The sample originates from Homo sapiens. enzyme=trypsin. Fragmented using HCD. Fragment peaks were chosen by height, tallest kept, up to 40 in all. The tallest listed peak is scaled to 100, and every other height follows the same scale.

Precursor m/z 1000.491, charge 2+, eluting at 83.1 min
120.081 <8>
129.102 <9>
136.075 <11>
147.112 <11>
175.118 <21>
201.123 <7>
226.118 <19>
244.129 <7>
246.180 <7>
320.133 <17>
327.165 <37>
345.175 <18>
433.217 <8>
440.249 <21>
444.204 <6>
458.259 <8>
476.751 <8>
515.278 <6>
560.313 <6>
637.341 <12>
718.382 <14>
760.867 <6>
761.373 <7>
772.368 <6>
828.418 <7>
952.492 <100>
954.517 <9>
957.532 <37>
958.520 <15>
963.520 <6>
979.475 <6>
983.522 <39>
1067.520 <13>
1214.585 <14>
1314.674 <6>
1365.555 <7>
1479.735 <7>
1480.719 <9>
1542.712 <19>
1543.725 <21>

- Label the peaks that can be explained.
  120.081 F immonium; 175.118 y1; 201.123 int(VT); 226.118 b2-H2O; 244.129 b2; 327.165 b3-H2O; 345.175 b3; 440.249 b4-H2O; 458.259 b4; 476.751 y10++; 515.278 b5; 560.313 y6; 718.382 y8; 952.492 y10; 1067.520 y11; 1214.585 y12; 1542.712 y16; 1543.725 y16 iso1

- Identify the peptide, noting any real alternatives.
  #1 (carb)-TVTLGGDVFDPHGTLSGGAR: confident

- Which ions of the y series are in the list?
  y1, y6, y8, y10, y11, y12 and y16.